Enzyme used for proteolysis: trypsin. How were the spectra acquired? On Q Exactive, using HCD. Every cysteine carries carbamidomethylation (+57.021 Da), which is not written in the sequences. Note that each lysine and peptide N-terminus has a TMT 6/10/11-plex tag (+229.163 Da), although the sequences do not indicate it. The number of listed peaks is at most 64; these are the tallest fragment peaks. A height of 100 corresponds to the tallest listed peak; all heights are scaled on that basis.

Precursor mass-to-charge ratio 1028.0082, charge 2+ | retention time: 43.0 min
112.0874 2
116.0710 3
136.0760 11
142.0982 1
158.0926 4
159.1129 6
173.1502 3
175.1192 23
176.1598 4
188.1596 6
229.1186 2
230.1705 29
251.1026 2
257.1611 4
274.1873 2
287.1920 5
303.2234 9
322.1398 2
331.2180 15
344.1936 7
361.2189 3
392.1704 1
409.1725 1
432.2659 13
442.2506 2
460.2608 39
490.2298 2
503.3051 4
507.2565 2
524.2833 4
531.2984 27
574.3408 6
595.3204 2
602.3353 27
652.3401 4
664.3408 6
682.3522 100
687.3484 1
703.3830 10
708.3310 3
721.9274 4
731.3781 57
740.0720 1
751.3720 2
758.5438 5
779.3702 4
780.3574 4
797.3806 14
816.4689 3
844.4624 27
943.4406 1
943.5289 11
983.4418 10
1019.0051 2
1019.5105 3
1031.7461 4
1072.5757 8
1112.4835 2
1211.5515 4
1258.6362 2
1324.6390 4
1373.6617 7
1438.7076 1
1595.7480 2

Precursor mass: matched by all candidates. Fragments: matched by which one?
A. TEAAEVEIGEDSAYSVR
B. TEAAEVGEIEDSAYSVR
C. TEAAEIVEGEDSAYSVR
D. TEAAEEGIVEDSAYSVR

Best fit: C
Matched fragment ions of the b and y series: 18 for A, 16 for B, 22 for C and 16 for D.

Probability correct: 99%
Assignments: 175.1192 = y1 +R | 274.1873 = y2 +V | 361.2189 = y3 +S | 524.2833 = y4 +Y | 595.3204 = y5 +A | 682.3522 = y6 +S | 797.3806 = y7 +D | 983.4418 = y9 +GE | 1112.4835 = y10 +E | 1211.5515 = y11 +V | 1324.6390 = y12 +I | 1595.7480 = y15 +AAE | 331.2180 = b1 +T | 460.2608 = b2 +E | 531.2984 = b3 +A | 602.3353 = b4 +A | 731.3781 = b5 +E | 844.4624 = b6 +I | 943.5289 = b7 +V | 1072.5757 = b8 +E | 1258.6362 = b10 +GE | 1373.6617 = b11 +D | 158.0926 = y1-NH3 | 257.1611 = y2-NH3 | 344.1936 = y3-NH3 | 507.2565 = y4-NH3 | 664.3408 = y6-H2O | 779.3702 = y7-H2O | 780.3574 = y7-NH3 | 442.2506 = b2-H2O | 303.2234 = a1 | 432.2659 = a2 | 503.3051 = a3 | 574.3408 = a4 | 703.3830 = a5 | 816.4689 = a6 | 1019.0051 = prec-H2O²⁺ | 229.1186 = int(VE) | 251.1026 = int(YS) | 322.1398 = int(SAY) | 409.1725 = int(SAYS) | 112.0874 = imm. R-NH3 | 136.0760 = imm. Y | 230.1705 = cleaved tag | 1019.5105 = prec-H2O²⁺ iso1